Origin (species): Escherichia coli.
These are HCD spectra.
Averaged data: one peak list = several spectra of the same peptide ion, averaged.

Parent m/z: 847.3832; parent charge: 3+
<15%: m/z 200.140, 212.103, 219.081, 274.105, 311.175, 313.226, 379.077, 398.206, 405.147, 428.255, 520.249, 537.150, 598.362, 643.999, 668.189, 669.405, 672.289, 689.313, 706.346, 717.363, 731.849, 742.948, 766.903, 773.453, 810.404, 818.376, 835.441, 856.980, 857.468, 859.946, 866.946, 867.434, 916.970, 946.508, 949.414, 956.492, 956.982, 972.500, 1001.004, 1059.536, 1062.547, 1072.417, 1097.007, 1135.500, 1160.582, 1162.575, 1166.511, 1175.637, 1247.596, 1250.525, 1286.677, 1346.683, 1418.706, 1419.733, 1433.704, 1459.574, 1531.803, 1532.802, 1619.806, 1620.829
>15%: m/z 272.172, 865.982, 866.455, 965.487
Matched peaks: 520.249 -> y(6); 835.441 -> y(9); 972.500 -> y(10); 1059.536 -> y(11); 1160.582 -> y(12); 1247.596 -> y(13); 1346.683 -> y(14); 1433.704 -> y(15); 717.363 -> y(15)(2+); 1532.802 -> y(16); 766.903 -> y(16)(2+); 1619.806 -> y(17); 810.404 -> y(17)(2+); 859.946 -> y(18)(2+); 916.970 -> y(19)(2+); 965.487 -> y(20)(2+); 1001.004 -> y(21)(2+); 219.081 -> b(2); 405.147 -> b(4); 956.492 -> y(20)-H2O(2+); 956.982 -> y(20)-NH3(2+); 274.105 -> int(SGE); 311.175 -> int(PNV); 398.206 -> int(PNVS); 1620.829 -> y(17) 13C
Candidates, best first:
- MSGEC[+31.9898]APNVSVSVSTSHTTISGGGSR	0.99
Modified residues: dioxidation on C5
Chemical formula: C99H166N32O42S2
Theoretical neutral mass: 2539.1279 Da
Intensity explained: 32%